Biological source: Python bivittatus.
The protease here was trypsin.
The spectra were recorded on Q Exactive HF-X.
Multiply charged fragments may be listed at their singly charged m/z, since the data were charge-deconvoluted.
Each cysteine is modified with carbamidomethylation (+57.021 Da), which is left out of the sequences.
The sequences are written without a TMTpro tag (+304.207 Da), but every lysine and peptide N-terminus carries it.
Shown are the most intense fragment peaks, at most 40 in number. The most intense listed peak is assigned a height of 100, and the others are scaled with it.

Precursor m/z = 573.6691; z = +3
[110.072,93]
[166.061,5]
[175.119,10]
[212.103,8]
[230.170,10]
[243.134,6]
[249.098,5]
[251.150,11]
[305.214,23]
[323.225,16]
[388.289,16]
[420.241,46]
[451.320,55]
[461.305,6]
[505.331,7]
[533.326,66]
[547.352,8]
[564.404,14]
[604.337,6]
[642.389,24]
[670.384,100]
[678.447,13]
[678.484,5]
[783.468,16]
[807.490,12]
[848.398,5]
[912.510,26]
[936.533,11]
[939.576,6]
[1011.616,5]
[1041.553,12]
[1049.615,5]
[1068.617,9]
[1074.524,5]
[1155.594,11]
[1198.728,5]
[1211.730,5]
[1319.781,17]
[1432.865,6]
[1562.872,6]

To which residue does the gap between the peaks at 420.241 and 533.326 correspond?
Observed difference: 113.085. Matching residue: leucine or isoleucine (L/I). Residue mass: 113.084.

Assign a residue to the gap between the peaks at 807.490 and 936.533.
The two peaks differ by 129.043; this matches glutamate (E), residue mass 129.043.

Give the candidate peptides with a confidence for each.
DIHLEENIK
Estimated probability: 0.99

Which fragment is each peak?
b3	670.384
Imm-H	110.072
b2	533.326
y1	451.320
b1	420.241
b5	912.510
a3	642.389
intact tag	305.214
b4	783.468
y2	564.404
y3	678.447
b6	1041.553
y4	807.490
y5	936.533
int(IH)	251.150
b7	1155.594
a2	505.331
int(LE)	243.134
y6	1049.615

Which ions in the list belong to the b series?
b1, b2, b3, b4, b5, b6 and b7.

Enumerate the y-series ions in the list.
y1, y2, y3, y4, y5 and y6.